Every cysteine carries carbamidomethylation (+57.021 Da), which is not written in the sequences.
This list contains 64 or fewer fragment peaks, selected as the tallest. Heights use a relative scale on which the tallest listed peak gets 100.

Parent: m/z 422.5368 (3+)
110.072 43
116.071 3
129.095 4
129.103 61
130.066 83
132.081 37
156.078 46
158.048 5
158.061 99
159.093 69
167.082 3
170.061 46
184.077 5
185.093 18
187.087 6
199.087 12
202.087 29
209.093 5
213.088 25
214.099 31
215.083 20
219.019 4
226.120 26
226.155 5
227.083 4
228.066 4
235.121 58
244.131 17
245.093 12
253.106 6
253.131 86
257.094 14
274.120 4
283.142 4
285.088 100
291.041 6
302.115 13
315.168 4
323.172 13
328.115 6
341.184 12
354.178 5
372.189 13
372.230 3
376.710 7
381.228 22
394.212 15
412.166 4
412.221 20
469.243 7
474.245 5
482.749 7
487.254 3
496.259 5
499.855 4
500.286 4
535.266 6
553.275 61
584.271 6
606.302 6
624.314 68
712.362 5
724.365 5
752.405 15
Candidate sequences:
#1 WDPDKAGDKPH: 99%
Mods: none | Theoretical neutral mass: 1264.5836 Da | Intensity explained: 43% | Backbone bonds with an ion: 8 of 10 | Source protein: Succinate dehydrogenase [ubiquinone] iron-sulfur subunit, mitochondrial (SDHB, P21912) | Position in protein: 47-57 | Precursor neutral mass: 1264.589 Da
Peak labels: 110.072: imm H | 156.078: y1 | 159.093: imm W | 235.121: y2-H2O | 253.131: y2 | 274.120: a2 | 302.115: b2 | 315.168: int. DKA | 328.115: int. DPD | 341.184: int. PDK | 372.189: int. DKAG | 376.710: y7++ | 381.228: y3 | 412.221: int. PDKA | 469.243: int. PDKAG | 482.749: y9++ | 496.259: y4 | 535.266: y5-H2O | 553.275: y5 | 584.271: int. PDKAGD | 606.302: y6-H2O | 624.314: y6 | 752.405: y7

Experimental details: Organism of origin: Homo sapiens. Fragmentation: HCD.